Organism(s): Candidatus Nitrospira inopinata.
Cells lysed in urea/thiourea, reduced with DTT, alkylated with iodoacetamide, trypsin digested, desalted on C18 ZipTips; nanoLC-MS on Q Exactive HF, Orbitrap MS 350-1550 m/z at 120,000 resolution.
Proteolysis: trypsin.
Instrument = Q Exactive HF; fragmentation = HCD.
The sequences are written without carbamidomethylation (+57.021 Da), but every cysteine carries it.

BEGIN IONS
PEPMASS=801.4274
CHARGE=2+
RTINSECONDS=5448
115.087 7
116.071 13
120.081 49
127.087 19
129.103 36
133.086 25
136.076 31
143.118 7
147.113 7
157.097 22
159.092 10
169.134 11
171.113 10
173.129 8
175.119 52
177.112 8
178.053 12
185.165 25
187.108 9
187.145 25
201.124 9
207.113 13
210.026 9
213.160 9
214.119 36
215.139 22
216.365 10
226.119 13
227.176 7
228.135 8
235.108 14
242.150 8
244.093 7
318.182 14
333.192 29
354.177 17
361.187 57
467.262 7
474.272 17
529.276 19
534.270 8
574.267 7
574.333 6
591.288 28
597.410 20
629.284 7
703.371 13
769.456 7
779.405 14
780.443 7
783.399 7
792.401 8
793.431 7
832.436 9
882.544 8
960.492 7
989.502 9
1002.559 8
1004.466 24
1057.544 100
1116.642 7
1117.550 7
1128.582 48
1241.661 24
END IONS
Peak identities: y1 +R at 175.119, y4 +PFD at 534.270, y5 +G at 591.288, y7 +QI at 832.436, y8 +Q at 960.492, y9 +P at 1057.544, y9++ at 529.276, y10 +A at 1128.582, y11 +I at 1241.661, b1 +[+43.0058]-I at 157.097, b2 +G at 214.119, b3 +F at 361.187, b4 +I at 474.272, y5-NH3 at 574.267, a1 at 129.103, a3 at 333.192, int. IG-CO at 143.118, int. IG at 171.113, int. PQ at 226.119, int. QI at 242.150, int. GFI at 318.182, int. PQQ at 354.177, int. PQQI at 467.262, immonium F at 120.081
Plausible peptides:
* [+43.0058]-IGFIAPQQIGPFDR (confidence 90%)
Modifications: carbamylation on the N-terminus
Calculated monoisotopic mass: 1600.8362 Da
Cleavages seen: 10 of 13
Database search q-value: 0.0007
Source protein: Uncharacterized protein (NITINOP_1582, A0A0S4KTC6)
Location: 469-482
Species: Candidatus Nitrospira
Order not fixed by the main ion series: Q8-I9, P11-D13